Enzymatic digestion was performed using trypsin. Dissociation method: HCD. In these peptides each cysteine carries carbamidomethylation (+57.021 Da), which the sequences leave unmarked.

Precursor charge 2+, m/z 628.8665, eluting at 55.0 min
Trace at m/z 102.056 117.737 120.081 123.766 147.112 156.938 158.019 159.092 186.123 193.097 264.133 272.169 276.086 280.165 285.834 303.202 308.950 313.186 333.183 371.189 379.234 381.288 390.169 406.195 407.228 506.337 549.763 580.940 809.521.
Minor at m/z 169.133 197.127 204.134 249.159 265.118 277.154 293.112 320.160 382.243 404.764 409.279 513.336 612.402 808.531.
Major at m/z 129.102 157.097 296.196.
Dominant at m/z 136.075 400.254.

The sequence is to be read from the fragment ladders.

Precursor neutral mass is 1255.718 Da (m/z 628.8665, charge state 2+).

y ladder, read from the C-terminal end, beginning with water plus a proton (19.018):
y1 147.112: +128.094 = K
y2 204.134: +57.022 = G
y3 303.202: +99.068 = V
y4 400.254: +97.052 = P
y5 513.336: +113.082 = L/I
y6 612.402: +99.066 = V
y8 808.531: +196.129 = maybe P + V; order not shown
From the end of the y ladder to the whole peptide (MH+): 448.19 = unidentified residues

Reading from the N-terminal end, the b series starts at a proton (1.007):
b ion 157.097: +156.090 = maybe R, or G + V; order not shown
b ion 320.160: +163.063 = Y

From b 320.160, y 808.531 and the neutral mass: 129.04 = E

Combined: [156.090]YE[196.129]VLPVGK. These steps give only the mass of each gap. L = Leu or Ile.

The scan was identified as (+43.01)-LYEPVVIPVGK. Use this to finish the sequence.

156.090: (+43.01)-L, 156.090 by calculation
196.129: PV, 196.121 by calculation
Total: 1255.718 Da calculated, 1255.718 Da from the precursor.

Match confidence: very strong, 99%
Assignments:
imm Y 136.075
y4 400.254
a1 129.102
internal-PVV 296.196
b1 157.097
y2 204.134
internal-PV 197.127
internal-PV-CO 169.133
internal-YE 293.112
y8 808.531
y5 513.336
y8++ 404.764
b2 320.160
y6 612.402
internal-YE-CO 265.118
internal-PVVI 409.279
y4-H2O 382.243
y1 147.112
y2-H2O 186.123
y3 303.202
imm E 102.056